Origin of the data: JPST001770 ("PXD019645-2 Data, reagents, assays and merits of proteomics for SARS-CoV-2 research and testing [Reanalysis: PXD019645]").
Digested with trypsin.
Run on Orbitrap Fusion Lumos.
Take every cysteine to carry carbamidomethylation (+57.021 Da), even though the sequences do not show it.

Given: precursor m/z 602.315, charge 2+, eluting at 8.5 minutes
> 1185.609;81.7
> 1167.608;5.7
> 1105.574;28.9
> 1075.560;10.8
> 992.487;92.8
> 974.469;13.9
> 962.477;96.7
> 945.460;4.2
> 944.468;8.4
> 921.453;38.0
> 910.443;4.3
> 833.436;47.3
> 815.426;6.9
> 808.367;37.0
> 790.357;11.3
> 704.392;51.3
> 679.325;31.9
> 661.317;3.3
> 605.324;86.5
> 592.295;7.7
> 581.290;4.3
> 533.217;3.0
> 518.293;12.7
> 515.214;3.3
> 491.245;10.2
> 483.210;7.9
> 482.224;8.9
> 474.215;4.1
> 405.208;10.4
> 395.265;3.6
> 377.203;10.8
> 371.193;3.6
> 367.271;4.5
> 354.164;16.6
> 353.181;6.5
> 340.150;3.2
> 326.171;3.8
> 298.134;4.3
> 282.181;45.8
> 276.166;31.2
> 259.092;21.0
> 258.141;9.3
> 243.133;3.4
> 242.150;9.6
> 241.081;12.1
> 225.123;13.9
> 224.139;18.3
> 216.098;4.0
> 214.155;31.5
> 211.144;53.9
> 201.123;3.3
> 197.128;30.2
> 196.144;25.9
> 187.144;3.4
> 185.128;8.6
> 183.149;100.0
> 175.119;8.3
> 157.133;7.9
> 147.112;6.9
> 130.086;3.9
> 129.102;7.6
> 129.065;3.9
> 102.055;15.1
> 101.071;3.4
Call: QLEEVSLETR (confident)
Matched intensity: 41%
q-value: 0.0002
Observed mass: 1202.615 Da
Annotated peaks: y8 (962.477); y5 (605.324); y6 (704.392); y7 (833.436); a2 (214.155); y2 (276.166); b2-18 (224.139); b3-17 (354.164); immonium E (102.055); b2-17 (225.123); y4 (518.293); y9 (1075.560); y3 (405.208); b2 (242.150); b4-18 (482.224); y8-18 (944.468); y1 (175.119); b4-17 (483.210); y7-18 (815.426); b3-18 (353.181); b8-18 (910.443); b5-18 (581.290); y8-17 (945.460); b3 (371.193); a1 (101.071)